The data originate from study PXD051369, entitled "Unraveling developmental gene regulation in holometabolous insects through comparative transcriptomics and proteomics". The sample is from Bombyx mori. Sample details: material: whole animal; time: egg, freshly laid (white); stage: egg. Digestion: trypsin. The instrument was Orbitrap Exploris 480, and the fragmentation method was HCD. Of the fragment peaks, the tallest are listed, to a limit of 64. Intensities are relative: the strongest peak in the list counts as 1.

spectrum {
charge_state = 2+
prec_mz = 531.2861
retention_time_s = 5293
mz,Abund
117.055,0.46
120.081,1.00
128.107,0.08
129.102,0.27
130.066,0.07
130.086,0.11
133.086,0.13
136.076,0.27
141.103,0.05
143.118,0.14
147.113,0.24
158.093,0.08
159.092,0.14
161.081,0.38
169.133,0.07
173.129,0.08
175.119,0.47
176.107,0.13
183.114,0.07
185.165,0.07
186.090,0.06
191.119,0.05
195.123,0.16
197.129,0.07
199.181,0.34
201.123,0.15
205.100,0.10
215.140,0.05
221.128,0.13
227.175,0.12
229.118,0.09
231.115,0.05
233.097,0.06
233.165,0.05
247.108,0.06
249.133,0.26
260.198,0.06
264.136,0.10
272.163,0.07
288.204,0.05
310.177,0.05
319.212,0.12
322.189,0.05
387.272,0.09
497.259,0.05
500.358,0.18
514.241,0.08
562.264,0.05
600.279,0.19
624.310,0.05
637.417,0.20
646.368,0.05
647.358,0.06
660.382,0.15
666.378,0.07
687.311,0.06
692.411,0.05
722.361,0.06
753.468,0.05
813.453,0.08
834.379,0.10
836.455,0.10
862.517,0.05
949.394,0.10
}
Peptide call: FTFAATLYK
Confidence: 0.98
Close rivals: none
Modified residues: none
Theoretical neutral mass: 1060.5593 Da
Matched intensity: 27%
Backbone bonds with an ion: 4 of 8
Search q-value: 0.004
Matched peaks: [(120.081, "Imm-F"), (129.102, "y1-18"), (130.086, "y1-17"), (136.076, "Imm-Y"), (147.113, "y1"), (221.128, "a2"), (231.115, "b2-18"), (310.177, "y2"), (666.378, "y6"), (813.453, "y7")]